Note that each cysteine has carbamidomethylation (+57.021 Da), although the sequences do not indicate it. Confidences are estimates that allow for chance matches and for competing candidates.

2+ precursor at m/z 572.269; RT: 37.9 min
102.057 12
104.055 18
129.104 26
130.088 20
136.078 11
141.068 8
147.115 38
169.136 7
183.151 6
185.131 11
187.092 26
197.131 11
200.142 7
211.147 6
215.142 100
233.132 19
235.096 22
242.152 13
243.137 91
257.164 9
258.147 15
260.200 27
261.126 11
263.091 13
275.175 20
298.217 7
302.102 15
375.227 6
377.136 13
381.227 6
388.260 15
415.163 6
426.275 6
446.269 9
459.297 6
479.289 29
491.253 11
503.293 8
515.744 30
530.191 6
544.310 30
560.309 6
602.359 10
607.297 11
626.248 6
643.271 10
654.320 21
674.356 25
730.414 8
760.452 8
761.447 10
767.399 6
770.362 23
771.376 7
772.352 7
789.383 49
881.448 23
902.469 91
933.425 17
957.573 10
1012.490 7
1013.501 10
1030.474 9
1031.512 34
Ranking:
#1 MMNIYSEQK	near certain, 99%
Modifications: none
Elemental formula: C48H78N12O16S2
Monoisotopic mass: 1142.5100 Da
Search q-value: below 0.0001
Species: Carnobacterium divergens
Precursor neutral mass: 1142.523 Da
Residues the ladder does not order: S6-E7
Ions assigned:
102.057 12 E immonium
104.055 18 M immonium
129.104 26 y1-H2O
130.088 20 y1-NH3
136.078 11 Y immonium
141.068 8 unassigned
147.115 38 y1
169.136 7 unassigned
183.151 6 unassigned
185.131 11 unassigned
187.092 26 unassigned
197.131 11 unassigned
200.142 7 unassigned
211.147 6 unassigned
215.142 100 unassigned
233.132 19 unassigned
235.096 22 a2
242.152 13 unassigned
243.137 91 unassigned
257.164 9 y2-H2O
258.147 15 y2-NH3
260.200 27 unassigned
261.126 11 unassigned
263.091 13 b2
275.175 20 y2
298.217 7 unassigned
302.102 15 unassigned
375.227 6 unassigned
377.136 13 b3
381.227 6 unassigned
388.260 15 unassigned
415.163 6 unassigned
426.275 6 unassigned
446.269 9 unassigned
459.297 6 unassigned
479.289 29 unassigned
491.253 11 y4
503.293 8 unassigned
515.744 30 unassigned
530.191 6 unassigned
544.310 30 unassigned
560.309 6 unassigned
602.359 10 unassigned
607.297 11 unassigned
626.248 6 unassigned
643.271 10 unassigned
654.320 21 y5
674.356 25 unassigned
730.414 8 unassigned
760.452 8 unassigned
761.447 10 unassigned
767.399 6 y6
770.362 23 unassigned
771.376 7 unassigned
772.352 7 unassigned
789.383 49 unassigned
881.448 23 y7
902.469 91 unassigned
933.425 17 unassigned
957.573 10 unassigned
1012.490 7 y8
1013.501 10 unassigned
1030.474 9 unassigned
1031.512 34 unassigned

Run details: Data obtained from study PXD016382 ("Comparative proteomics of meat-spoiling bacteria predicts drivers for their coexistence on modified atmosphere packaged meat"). Sample conditions: material: bacterial cells; medium: meat simulation medium; time: exponential growth phase. The proteins had been digested by trypsin. Setup: Q Exactive HF-X, HCD.